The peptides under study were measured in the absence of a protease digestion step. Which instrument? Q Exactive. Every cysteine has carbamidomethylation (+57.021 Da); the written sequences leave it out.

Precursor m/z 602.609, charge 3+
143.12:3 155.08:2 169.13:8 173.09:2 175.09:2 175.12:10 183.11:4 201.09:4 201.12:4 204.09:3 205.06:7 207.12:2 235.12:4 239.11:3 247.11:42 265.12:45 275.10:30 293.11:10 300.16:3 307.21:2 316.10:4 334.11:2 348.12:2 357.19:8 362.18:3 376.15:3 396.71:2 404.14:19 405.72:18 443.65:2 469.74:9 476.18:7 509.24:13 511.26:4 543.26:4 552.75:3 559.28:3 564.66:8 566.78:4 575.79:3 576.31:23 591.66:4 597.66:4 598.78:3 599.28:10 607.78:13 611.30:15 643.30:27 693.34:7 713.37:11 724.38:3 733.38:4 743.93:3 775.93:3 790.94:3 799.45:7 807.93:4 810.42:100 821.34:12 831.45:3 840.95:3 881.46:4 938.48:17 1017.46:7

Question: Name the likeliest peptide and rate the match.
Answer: EYEVAEM[Oxidation]GAPHGSASVR (0.99)

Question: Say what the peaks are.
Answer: y_1 = 175.12, y_6 = 576.31, y_7 = 713.37, y_7^2 = 357.19, y_8 = 810.42, y_8^2 = 405.72, y_9 = 881.46, y_10 = 938.48, y_10^2 = 469.74, y_11^2 = 543.26, y_12^2 = 607.78, y_13^2 = 643.30, b_2 = 293.11, y_6-17 = 559.28, y_8-18^2 = 396.71, y_11-64^2 = 511.26, y_12-64^2 = 575.79, y_12-18^2 = 598.78, y_13-64^2 = 611.30, b_2-18 = 275.10, b_3-18 = 404.14, a_2 = 265.12, AE-28 internal = 173.09, AE internal = 201.09, M[Oxidation]G internal = 205.06, PH-28 internal = 207.12, PH internal = 235.12, EVA internal = 300.16, EM[Oxidation]G-18 internal = 316.10, EM[Oxidation]G internal = 334.11, AEM[Oxidation] internal = 348.12